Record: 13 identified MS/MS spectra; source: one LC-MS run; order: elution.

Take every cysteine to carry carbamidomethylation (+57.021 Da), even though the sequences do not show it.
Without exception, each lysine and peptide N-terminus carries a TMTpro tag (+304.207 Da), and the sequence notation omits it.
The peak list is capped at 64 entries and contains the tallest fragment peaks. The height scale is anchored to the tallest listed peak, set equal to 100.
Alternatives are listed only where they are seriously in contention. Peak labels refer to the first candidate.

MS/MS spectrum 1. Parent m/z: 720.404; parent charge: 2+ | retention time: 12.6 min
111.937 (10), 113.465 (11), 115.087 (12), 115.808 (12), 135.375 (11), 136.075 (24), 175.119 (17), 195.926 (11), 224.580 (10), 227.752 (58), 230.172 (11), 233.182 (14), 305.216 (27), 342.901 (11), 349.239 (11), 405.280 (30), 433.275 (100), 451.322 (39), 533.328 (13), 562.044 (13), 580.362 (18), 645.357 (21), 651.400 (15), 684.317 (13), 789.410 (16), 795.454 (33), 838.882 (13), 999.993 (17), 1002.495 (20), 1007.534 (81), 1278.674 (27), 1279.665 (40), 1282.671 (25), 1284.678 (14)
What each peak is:
y1: 451.322
y2: 580.362
y3: 651.400
y5: 795.454
y7: 1007.534
b1: 433.275
b3: 645.357
b5: 789.410
a1: 405.280
tag ion: 305.216
Sequence: QPDGSAEK
Match probability: 0.95
Runners-up: none found
Modified residues: only the fixed ones | From protein: Nuclease EXOG, mitochondrial (EXOG, Q9Y2C4) | Taxon: Homo sapiens | Residues the ladder does not order: P2-D3, G4-S5

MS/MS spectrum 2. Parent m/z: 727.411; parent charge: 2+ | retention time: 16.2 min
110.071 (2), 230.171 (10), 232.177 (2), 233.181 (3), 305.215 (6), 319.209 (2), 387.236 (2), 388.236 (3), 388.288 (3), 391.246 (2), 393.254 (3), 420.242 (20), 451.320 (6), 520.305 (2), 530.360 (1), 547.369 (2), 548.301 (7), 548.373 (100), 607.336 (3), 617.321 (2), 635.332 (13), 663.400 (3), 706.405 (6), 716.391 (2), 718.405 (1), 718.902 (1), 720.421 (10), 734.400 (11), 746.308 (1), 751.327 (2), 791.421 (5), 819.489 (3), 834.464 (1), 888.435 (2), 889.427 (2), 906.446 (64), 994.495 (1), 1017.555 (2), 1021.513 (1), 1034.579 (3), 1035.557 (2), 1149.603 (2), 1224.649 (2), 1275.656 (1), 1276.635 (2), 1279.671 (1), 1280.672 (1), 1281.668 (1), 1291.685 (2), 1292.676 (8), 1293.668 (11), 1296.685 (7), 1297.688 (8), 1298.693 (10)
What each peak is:
y1: 451.320
y2: 548.373
y3: 663.400
y4: 720.421
y5: 819.489
y7: 1034.579
b1: 420.242
b2: 548.301
b3: 635.332
b4: 734.400
b5: 791.421
b6: 906.446
y2-H2O: 530.360
y7-NH3: 1017.555
b3-H2O: 617.321
b4-H2O: 716.391
b6-H2O: 888.435
b6-NH3: 889.427
a2: 520.305
a3: 607.336
a4: 706.405
parent-H2O^2: 718.405
parent-NH3^2: 718.902
tag ion: 305.215
Sequence: DQSVGDPK
Match probability: 0.99
Runners-up: none found
Modified residues: only the fixed ones | From protein: Lysosome membrane protein 2 (SCARB2, Q14108) | Taxon: Homo sapiens | Residues the ladder does not order: none

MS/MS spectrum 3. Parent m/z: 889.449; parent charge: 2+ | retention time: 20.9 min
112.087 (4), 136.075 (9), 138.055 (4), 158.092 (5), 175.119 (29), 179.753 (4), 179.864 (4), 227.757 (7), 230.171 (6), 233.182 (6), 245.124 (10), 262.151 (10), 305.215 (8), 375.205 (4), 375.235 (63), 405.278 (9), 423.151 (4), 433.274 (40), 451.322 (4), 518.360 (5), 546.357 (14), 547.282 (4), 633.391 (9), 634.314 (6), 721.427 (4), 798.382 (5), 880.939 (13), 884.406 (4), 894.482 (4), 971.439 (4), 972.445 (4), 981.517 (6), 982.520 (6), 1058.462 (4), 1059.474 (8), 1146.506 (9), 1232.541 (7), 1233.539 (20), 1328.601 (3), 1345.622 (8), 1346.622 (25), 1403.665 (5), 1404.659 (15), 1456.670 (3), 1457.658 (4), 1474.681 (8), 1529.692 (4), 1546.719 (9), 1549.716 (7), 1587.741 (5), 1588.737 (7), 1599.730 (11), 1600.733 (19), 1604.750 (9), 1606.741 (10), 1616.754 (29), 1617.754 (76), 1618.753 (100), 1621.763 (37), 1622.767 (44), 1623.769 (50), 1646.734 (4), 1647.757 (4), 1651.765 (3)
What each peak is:
y1: 175.119
y2: 262.151
y3: 375.235
y5: 547.282
y6: 634.314
y8: 884.406
y9: 971.439
y10: 1058.462
y12: 1232.541
y13: 1345.622
b1: 433.274
b2: 546.357
b3: 633.391
b6: 894.482
b7: 981.517
b11: 1403.665
y1-NH3: 158.092
y2-NH3: 245.124
y13-NH3: 1328.601
a1: 405.278
a2: 518.360
parent-NH3^2: 880.939
YSGD internal: 423.151
immonium R-NH3: 112.087
immonium Y: 136.075
tag ion: 305.215
y9 M+1: 972.445
b7 M+1: 982.520
Sequence: QLSSSSSYSGDISR
Match probability: 0.99
Runners-up: none found
Modified residues: only the fixed ones | From protein: Multidrug resistance-associated protein 1 (ABCC1, P33527) | Taxon: Homo sapiens | Residues the ladder does not order: G10-D11

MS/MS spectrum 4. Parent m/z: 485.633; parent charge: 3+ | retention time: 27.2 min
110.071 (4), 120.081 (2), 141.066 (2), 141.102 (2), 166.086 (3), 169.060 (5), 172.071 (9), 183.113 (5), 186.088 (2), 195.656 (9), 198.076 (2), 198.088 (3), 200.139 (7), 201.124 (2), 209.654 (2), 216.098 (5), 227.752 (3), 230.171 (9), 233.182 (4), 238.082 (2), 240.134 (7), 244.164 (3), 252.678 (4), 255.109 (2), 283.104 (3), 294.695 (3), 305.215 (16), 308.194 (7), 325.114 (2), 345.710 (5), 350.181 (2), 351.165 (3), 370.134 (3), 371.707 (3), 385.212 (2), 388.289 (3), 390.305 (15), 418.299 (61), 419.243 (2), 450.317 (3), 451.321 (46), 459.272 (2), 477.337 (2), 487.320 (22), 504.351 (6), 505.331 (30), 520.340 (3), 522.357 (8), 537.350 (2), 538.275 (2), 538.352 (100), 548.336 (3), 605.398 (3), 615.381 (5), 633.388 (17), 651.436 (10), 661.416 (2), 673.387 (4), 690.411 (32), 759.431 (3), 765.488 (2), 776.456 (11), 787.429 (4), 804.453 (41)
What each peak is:
y1: 451.321
y2: 538.352
y3: 651.436
b1: 418.299
b2: 505.331
b3: 633.388
b4: 690.411
b5: 804.453
y2-H2O: 520.340
b2-H2O: 487.320
b3-H2O: 615.381
b4-NH3: 673.387
b5-NH3: 787.429
a1: 390.305
a2: 477.337
a3: 605.398
a5: 776.456
GN internal: 172.071
IS-H2O internal: 183.113
QG internal: 186.088
SQ-H2O internal: 198.088
IS internal: 201.124
SQ internal: 216.098
tag ion: 305.215
Sequence: ISQGNISK
Match probability: 0.99
Runners-up: none found
Modified residues: only the fixed ones | From protein: Signal recognition particle subunit SRP72 (SRP72, O76094) | Taxon: Homo sapiens | Residues the ladder does not order: none

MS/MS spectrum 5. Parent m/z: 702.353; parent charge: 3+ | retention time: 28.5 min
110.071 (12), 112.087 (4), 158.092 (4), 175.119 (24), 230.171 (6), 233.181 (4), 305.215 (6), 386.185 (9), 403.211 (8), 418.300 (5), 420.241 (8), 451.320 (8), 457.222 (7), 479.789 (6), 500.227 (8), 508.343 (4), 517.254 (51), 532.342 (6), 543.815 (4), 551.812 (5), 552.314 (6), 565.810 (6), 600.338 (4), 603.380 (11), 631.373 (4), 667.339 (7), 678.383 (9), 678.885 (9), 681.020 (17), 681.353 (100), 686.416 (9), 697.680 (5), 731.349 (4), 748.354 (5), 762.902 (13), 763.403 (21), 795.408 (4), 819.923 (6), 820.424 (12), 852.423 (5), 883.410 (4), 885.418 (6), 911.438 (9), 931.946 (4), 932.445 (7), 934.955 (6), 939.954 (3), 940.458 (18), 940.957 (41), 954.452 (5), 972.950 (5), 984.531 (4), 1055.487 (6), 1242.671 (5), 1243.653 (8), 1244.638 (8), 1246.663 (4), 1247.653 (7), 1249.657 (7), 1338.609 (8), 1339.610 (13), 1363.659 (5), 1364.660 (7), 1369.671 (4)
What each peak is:
y1: 175.119
y3: 403.211
y4: 517.254
y6: 731.349
b1: 418.300
b8^2: 565.810
y1-NH3: 158.092
y3-NH3: 386.185
y4-NH3: 500.227
y8-CH4SO: 911.438
y10-CH4SO: 1055.487
y13-CH4SO: 1338.609
b3-NH3: 686.416
parent-CH4SO^3: 681.020
immonium R-NH3: 112.087
tag ion: 305.215
y13-CH4SO M+1: 1339.610
Sequence: IERPGEGSPM[Oxidation]VDNPMR
Match probability: 0.90
Runners-up: none found
Modified residues: oxidation on M10 | From protein: E3 ubiquitin-protein ligase UHRF1 (UHRF1, Q96T88) | Taxon: Homo sapiens | Residues the ladder does not order: E2-S8, P9-M10, V11-D12, P14-M15

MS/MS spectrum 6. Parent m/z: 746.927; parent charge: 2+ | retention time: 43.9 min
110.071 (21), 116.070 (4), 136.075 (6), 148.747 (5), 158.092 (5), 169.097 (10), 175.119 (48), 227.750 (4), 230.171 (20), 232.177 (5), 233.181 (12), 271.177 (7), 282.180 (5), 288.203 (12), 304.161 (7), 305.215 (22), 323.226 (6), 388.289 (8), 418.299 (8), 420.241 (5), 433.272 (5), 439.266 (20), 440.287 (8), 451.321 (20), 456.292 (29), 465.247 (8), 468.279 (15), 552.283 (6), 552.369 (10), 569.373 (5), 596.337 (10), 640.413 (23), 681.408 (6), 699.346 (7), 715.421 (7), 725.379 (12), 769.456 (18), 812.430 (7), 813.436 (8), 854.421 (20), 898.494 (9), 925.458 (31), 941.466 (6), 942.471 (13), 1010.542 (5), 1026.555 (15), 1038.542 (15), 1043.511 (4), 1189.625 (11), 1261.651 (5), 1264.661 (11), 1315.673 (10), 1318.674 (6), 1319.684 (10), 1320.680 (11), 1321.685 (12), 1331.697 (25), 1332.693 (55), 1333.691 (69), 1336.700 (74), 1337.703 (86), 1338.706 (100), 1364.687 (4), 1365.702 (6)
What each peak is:
y1: 451.321
y2: 552.369
y3: 681.408
b1: 465.247
b2: 552.283
b3: 699.346
b4: 812.430
b5: 941.466
tag ion: 305.215
Sequence: CSFLETK
Match probability: 0.90
Runners-up: none found
Modified residues: only the fixed ones | From protein: Dystonin (DST, Q03001) | Taxon: Homo sapiens | Residues the ladder does not order: none

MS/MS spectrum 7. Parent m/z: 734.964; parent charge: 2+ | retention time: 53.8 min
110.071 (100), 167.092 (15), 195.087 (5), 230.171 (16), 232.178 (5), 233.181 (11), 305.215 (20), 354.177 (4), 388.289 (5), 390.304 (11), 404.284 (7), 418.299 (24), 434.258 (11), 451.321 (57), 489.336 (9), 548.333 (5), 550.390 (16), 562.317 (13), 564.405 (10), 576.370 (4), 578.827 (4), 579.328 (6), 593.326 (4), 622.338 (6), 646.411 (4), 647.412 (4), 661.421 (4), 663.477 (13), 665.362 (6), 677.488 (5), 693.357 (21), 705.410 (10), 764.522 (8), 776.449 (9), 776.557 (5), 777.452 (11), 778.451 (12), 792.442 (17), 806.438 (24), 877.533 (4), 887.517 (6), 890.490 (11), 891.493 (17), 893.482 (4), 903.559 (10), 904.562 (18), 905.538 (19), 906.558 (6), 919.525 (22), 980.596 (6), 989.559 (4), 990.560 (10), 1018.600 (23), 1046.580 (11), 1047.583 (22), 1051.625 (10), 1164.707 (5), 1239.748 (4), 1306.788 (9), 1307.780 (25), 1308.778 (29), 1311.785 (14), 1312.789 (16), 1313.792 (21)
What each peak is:
y1: 451.321
y2: 550.390
y3: 663.477
y4: 776.557
b1: 434.258
b2: 562.317
b3: 693.357
b4: 806.438
b5: 919.525
b6: 1018.600
a3: 665.362
a4: 778.451
tag ion: 305.215
Sequence: EQMILVK
Match probability: 0.90
Runners-up: none found
Modified residues: only the fixed ones | From protein: Conserved oligomeric Golgi complex subunit 7 (COG7, P83436) | Taxon: Homo sapiens | Residues the ladder does not order: none

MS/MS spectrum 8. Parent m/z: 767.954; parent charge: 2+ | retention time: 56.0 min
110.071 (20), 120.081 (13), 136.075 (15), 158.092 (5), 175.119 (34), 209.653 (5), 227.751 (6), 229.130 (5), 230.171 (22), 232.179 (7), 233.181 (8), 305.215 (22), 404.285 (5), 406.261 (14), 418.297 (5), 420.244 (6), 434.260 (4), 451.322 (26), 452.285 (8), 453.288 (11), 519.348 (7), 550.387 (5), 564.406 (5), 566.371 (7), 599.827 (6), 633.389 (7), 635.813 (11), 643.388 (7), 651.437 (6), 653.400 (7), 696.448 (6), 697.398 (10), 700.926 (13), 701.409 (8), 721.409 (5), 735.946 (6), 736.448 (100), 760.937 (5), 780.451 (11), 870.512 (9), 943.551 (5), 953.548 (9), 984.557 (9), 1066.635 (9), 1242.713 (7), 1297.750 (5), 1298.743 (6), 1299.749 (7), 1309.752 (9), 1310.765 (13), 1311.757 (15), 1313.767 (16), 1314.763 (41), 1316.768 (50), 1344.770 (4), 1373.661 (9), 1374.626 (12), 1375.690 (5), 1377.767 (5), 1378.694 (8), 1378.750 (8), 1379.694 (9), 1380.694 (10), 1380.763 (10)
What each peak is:
y1: 451.322
y2: 564.406
b1: 420.244
b4: 721.409
immonium Y: 136.075
tag ion: 305.215
Sequence: DSITSYLK
Match probability: 0.90
Runners-up: none found
Modified residues: only the fixed ones | From protein: Ankyrin-3 (ANK3, Q12955) | Taxon: Homo sapiens | Residues the ladder does not order: S2-T4, S5-Y6

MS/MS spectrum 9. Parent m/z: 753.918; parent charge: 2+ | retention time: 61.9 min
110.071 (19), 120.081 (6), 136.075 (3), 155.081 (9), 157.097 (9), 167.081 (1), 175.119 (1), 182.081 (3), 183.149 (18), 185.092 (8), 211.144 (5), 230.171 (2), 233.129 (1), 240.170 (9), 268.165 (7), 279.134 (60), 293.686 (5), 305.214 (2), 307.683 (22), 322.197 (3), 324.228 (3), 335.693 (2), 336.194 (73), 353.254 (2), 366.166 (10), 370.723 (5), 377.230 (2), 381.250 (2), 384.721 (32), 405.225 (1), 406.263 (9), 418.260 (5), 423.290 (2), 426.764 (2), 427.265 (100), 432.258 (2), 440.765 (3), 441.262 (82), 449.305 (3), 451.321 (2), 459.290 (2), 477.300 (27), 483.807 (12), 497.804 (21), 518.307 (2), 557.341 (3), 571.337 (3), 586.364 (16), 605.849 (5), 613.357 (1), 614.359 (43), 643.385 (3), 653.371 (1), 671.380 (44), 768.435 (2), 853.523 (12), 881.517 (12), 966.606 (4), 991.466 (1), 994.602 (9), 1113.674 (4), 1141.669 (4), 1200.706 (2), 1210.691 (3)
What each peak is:
y1: 182.081
y2: 279.134
y3: 366.166
b1: 406.263
b2: 477.300
b3: 614.359
b4: 671.380
b5: 768.435
b5^2: 384.721
b6: 881.517
b6^2: 441.262
b7: 994.602
b7^2: 497.804
b8: 1141.669
b8^2: 571.337
b2-H2O: 459.290
b4-H2O: 653.371
b6-H2O^2: 432.258
b9-H2O: 1210.691
b9-H2O^2: 605.849
a2: 449.305
a3: 586.364
a4: 643.385
a6: 853.523
a7: 966.606
a8: 1113.674
GP internal: 155.081
SP-CO internal: 157.097
SP-H2O internal: 167.081
PI-CO internal: 183.149
SP internal: 185.092
PI internal: 211.144
GPI internal: 268.165
PIL internal: 324.228
GPIL internal: 381.250
HGPI internal: 405.225
immonium H: 110.071
immonium F: 120.081
immonium Y: 136.075
tag ion: 305.214
Sequence: TAHGPILFSPY
Match probability: 0.99
Runners-up: none found
Modified residues: only the fixed ones | From protein: Zinc finger protein 385A (ZNF385A, Q96PM9) | Taxon: Homo sapiens | Residues the ladder does not order: none

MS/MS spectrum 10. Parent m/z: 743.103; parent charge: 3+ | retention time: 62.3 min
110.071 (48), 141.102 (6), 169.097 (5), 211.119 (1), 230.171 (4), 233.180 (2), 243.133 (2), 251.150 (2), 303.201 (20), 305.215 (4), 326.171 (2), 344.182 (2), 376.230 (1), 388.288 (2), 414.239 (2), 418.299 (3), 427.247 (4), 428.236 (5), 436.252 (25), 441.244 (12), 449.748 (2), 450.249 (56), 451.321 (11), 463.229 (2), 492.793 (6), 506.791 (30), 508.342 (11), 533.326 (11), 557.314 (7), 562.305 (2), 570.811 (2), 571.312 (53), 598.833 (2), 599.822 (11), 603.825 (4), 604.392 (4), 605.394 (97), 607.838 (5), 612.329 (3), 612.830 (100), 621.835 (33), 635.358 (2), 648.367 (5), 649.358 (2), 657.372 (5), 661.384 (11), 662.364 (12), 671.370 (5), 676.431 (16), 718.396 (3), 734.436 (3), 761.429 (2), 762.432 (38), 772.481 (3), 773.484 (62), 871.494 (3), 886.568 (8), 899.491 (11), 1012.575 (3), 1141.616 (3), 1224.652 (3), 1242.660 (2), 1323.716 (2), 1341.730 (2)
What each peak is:
y1: 451.321
y2: 508.342
y3: 605.394
y3^2: 303.201
y4: 676.431
y5: 773.484
y6: 886.568
b1: 418.299
b2: 533.326
b3: 661.384
b4: 762.432
b5: 899.491
b5^2: 450.249
b6: 1012.575
b6^2: 506.791
b7: 1141.616
b7^2: 571.312
b8: 1242.660
b8^2: 621.835
b9: 1341.730
b9^2: 671.370
b5-H2O^2: 441.244
b7-H2O^2: 562.305
b8-H2O: 1224.652
b8-H2O^2: 612.830
b9-H2O: 1323.716
b9-H2O^2: 662.364
a4: 734.436
a5: 871.494
PA-CO internal: 141.102
PA internal: 169.097
LE internal: 243.133
HL internal: 251.150
LET-H2O internal: 326.171
LET internal: 344.182
immonium H: 110.071
tag ion: 305.215
Sequence: LDQTHLETVIPAPGK
Match probability: 0.99
Runners-up: none found
Modified residues: only the fixed ones | From protein: DNA/RNA-binding protein KIN17 (KIN, O60870) | Taxon: Homo sapiens | Residues the ladder does not order: none

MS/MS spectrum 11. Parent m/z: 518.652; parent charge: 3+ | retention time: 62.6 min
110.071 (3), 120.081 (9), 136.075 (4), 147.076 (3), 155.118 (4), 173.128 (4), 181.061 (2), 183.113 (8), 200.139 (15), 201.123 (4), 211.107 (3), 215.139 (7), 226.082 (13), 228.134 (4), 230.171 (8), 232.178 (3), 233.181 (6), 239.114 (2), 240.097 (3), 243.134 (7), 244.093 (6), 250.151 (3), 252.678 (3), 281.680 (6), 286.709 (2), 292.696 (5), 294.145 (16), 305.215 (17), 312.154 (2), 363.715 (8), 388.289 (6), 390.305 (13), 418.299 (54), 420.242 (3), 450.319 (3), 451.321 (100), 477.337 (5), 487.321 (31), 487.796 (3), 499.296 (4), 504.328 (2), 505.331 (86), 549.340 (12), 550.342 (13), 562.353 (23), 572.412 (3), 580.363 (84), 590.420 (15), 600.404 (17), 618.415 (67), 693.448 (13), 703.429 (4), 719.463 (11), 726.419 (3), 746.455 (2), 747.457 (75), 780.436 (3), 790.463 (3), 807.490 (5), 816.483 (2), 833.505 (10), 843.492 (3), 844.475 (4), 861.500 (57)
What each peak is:
y1: 451.321
y2: 580.363
y3: 693.448
y4: 807.490
b1: 418.299
b2: 505.331
b3: 618.415
b4: 747.457
b5: 861.500
y2-H2O: 562.353
y2-H2O^2: 281.680
y4-NH3: 790.463
b2-H2O: 487.321
b3-H2O: 600.404
b5-H2O: 843.492
b5-NH3: 844.475
a1: 390.305
a2: 477.337
a3: 590.420
a4: 719.463
a5: 833.505
SL-CO internal: 173.128
SL-H2O internal: 183.113
NL-CO internal: 200.139
SL internal: 201.123
LE-CO internal: 215.139
EN-H2O internal: 226.082
NL internal: 228.134
LE internal: 243.134
EN internal: 244.093
tag ion: 305.215
Sequence: LSLENLEK
Match probability: 0.99
Runners-up: none found
Modified residues: only the fixed ones | From protein: Phosphatidylinositide phosphatase SAC2 (INPP5F, Q9Y2H2) | Taxon: Homo sapiens | Residues the ladder does not order: none

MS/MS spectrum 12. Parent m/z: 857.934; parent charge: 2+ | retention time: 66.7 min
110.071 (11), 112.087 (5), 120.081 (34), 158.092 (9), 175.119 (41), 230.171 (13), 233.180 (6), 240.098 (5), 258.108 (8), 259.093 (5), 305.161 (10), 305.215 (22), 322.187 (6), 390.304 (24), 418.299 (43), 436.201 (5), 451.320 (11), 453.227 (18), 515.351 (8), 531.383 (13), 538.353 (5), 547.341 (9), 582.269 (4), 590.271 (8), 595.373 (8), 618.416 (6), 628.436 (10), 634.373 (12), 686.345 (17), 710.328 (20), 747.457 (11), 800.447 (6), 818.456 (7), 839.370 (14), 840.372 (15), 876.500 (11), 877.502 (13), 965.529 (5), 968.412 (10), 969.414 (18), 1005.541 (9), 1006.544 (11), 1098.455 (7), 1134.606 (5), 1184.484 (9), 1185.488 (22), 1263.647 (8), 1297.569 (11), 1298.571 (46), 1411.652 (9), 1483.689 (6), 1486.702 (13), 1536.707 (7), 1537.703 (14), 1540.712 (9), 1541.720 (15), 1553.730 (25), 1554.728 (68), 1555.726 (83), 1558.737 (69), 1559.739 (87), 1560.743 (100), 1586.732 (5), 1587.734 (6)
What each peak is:
y1: 175.119
y2: 322.187
y3: 453.227
y4: 582.269
y5: 710.328
y6: 839.370
y7: 968.412
y9: 1184.484
y10: 1297.569
b1: 418.299
b2: 531.383
b3: 618.416
b4: 747.457
b5: 876.500
b6: 1005.541
y1-NH3: 158.092
y2-NH3: 305.161
y3-NH3: 436.201
a1: 390.304
immonium R-NH3: 112.087
immonium F: 120.081
tag ion: 305.215
y6 M+1: 840.372
b6 M+1: 1006.544
Sequence: ILSEEEQEMFR
Match probability: 0.99
Runners-up: none found
Modified residues: only the fixed ones | From protein: Serine/threonine-protein kinase N2 (PKN2, Q16513) | Taxon: Homo sapiens | Residues the ladder does not order: none

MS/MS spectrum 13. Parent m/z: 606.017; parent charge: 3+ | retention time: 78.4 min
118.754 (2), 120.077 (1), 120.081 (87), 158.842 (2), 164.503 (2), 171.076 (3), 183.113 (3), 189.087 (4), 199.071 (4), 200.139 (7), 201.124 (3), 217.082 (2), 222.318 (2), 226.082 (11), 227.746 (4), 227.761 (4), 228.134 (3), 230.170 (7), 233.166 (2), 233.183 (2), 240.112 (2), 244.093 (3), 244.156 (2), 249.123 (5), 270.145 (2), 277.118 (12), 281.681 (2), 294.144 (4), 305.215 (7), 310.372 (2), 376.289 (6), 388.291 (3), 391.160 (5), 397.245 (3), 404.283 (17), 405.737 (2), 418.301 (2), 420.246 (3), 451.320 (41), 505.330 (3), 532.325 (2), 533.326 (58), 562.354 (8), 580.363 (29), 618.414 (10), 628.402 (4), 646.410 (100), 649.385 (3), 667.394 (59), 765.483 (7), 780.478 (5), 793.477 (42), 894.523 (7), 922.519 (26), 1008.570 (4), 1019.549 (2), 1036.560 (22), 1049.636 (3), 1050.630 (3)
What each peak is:
y1: 451.320
y2: 580.363
y3: 667.394
y4: 780.478
y5: 894.523
b1: 404.283
b2: 533.326
b3: 646.410
b4: 793.477
b5: 922.519
b6: 1036.560
y2-H2O: 562.354
y2-H2O^2: 281.681
y3-H2O: 649.385
b3-H2O: 628.402
a1: 376.289
a2: 505.330
a3: 618.414
a4: 765.483
a6: 1008.570
LS-H2O internal: 183.113
SE-CO internal: 189.087
SE-H2O internal: 199.071
NL-CO internal: 200.139
LS internal: 201.124
SE internal: 217.082
EN-H2O internal: 226.082
NL internal: 228.134
EN internal: 244.093
FE-CO internal: 249.123
FE internal: 277.118
FEN internal: 391.160
immonium F: 120.081
tag ion: 305.215
Sequence: VELFENLSEK
Match probability: 0.99
Runners-up: none found
Modified residues: only the fixed ones | From protein: Dystonin (DST, Q03001) | Taxon: Homo sapiens | Residues the ladder does not order: none

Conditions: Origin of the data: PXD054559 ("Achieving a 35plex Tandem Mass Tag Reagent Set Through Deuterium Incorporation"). The sample was taken from Homo sapiens. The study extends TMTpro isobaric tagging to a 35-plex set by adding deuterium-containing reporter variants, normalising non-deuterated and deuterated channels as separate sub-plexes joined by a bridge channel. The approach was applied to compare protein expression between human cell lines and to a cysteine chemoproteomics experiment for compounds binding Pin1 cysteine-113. Conditions of this sample: material: cells. Proteins were subjected to digestion with trypsin. Fragmentation type: HCD.